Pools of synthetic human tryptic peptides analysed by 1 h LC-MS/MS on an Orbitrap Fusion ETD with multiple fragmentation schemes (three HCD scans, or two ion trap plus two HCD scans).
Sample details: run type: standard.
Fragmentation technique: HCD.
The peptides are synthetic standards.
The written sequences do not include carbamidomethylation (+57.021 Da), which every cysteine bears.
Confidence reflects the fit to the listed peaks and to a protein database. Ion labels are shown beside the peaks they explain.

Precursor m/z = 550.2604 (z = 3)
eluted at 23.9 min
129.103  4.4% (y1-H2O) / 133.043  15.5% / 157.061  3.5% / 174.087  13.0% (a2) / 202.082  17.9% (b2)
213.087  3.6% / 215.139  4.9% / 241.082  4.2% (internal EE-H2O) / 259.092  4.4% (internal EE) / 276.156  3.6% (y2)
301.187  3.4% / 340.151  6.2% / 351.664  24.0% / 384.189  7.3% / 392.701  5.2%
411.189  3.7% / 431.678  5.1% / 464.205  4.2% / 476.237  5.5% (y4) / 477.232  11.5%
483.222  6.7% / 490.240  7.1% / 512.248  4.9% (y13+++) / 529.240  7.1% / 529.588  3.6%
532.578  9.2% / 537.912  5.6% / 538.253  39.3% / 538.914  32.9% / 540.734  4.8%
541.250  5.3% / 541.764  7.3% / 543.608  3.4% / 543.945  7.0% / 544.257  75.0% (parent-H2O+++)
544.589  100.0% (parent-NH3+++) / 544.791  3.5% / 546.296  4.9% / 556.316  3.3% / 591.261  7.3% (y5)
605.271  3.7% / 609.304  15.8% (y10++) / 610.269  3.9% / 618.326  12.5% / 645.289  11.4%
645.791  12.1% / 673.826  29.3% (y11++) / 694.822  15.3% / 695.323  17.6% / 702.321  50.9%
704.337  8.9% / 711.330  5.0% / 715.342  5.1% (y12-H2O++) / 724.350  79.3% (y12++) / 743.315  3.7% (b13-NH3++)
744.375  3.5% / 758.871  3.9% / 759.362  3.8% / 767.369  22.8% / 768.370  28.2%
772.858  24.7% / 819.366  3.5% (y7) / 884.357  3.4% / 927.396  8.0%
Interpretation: NSTEERIDIDAEEK
Conf.: confident
Modifications: none; Elemental formula: C66H109N19O30; Explained intensity: 44%; Backbone bonds with an ion: 8 of 13; Order not shown by the fragments: E5-I7, D8-I9, A11-E12, E13-K14